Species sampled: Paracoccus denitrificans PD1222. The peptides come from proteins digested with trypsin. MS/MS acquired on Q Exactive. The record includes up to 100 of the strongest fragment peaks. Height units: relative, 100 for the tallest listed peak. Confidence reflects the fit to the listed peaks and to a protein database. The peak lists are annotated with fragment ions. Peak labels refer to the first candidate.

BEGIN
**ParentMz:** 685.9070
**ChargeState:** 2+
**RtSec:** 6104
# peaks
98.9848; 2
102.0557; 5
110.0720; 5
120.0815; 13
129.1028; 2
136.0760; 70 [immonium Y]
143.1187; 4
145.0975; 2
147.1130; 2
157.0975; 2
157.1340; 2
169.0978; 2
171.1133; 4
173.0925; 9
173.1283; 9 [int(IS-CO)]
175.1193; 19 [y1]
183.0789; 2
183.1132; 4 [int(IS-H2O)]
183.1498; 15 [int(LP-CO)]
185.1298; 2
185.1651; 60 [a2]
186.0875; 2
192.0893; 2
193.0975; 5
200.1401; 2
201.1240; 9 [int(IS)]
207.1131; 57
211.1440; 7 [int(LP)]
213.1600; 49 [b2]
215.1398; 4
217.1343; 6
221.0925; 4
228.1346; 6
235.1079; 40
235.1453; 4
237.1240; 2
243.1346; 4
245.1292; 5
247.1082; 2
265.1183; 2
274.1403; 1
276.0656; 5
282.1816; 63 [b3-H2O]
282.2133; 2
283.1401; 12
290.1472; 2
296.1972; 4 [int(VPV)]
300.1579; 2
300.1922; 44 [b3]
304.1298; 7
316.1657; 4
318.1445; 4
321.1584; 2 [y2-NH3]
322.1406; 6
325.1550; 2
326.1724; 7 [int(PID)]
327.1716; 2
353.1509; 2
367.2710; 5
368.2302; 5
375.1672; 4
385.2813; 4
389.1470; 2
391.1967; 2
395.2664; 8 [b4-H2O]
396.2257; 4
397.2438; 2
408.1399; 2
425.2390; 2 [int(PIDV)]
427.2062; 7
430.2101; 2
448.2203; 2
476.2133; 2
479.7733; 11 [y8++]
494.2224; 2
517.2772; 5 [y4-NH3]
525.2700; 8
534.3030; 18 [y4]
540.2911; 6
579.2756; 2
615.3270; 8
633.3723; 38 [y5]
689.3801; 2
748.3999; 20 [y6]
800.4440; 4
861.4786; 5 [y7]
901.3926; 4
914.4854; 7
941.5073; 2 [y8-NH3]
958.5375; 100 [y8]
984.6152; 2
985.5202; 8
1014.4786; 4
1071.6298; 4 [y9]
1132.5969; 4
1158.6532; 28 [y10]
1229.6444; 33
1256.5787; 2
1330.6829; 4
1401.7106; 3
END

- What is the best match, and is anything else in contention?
  VISLPIDVPVYR (near certain, 99%)